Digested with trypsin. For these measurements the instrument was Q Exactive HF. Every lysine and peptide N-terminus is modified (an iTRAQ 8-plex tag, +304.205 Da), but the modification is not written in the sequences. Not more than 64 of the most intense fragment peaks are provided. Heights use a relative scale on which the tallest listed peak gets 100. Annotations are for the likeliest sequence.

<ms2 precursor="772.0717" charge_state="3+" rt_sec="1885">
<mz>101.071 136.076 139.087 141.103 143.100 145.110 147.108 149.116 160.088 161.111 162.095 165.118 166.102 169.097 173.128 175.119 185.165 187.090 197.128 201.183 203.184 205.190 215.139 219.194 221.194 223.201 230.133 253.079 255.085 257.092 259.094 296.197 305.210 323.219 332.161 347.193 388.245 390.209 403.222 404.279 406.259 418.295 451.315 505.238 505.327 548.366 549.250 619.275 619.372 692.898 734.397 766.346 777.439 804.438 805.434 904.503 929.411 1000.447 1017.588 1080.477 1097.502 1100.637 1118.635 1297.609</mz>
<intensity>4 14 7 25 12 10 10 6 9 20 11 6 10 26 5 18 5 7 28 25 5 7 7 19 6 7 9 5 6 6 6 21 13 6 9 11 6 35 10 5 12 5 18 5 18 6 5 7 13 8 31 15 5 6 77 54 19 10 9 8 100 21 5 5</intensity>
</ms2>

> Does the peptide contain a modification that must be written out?
Yes, this peptide has deamidation on N4.

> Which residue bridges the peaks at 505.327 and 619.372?
The separation is 114.045, consistent with asparagine (N) at residue mass 114.043.

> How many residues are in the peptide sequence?
Its length is 18 residues.

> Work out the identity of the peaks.
m/z 101.071: imm(Q)
m/z 136.076: imm(Y)
m/z 141.103: internal-PA-CO
m/z 169.097: internal-PA
m/z 175.119: y1
m/z 197.128: internal-VP
m/z 215.139: internal-IT
m/z 305.210: cleaved tag
m/z 332.161: internal-PAY
m/z 390.209: y3
m/z 406.259: b1
m/z 505.238: y4
m/z 505.327: b2
m/z 549.250: y9^2
m/z 619.275: y5
m/z 619.372: b3
m/z 734.397: b4
m/z 766.346: y6
m/z 777.439: a5
m/z 805.434: b5
m/z 904.503: b6
m/z 929.411: y7
m/z 1000.447: y8
m/z 1017.588: b7
m/z 1080.477: y9-NH3
m/z 1097.502: y9
m/z 1118.635: b8
m/z 1297.609: y11

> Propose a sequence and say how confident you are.
TVNN(deam)AVITVPAYFNDSQR
Estimated confidence: 95%

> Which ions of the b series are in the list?
b1, b2, b3, b4, b5, b6, b7 and b8.